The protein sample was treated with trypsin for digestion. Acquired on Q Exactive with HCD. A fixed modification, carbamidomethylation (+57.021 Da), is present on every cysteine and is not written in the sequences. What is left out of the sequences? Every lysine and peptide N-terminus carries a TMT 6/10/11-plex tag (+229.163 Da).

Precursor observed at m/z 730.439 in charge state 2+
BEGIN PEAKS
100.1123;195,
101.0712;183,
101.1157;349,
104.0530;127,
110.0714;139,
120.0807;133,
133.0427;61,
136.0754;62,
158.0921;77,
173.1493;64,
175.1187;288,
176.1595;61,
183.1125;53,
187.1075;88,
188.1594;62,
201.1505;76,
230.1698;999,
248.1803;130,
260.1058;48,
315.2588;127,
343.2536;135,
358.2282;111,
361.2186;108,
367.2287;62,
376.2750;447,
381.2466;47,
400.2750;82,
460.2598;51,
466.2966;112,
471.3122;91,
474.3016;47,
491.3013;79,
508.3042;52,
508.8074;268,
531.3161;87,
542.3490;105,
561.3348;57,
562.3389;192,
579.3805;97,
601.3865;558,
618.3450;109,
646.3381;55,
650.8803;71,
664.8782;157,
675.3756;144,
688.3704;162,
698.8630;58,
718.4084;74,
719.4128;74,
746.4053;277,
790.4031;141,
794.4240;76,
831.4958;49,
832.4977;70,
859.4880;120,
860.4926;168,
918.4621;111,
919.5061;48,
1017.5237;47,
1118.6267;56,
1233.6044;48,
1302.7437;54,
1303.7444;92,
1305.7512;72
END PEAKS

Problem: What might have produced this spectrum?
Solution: LGMSQIPQK 99%

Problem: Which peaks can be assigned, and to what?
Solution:
376.2750  y1+
601.3865  y3+
343.2536  b1+
400.2750  b2+
531.3161  b3+
618.3450  b4+
746.4053  b5+
859.4880  b6+
315.2588  a1+
718.4084  a5+
831.4958  a6+
101.0712  imm Q
104.0530  imm M
230.1698  cleaved tag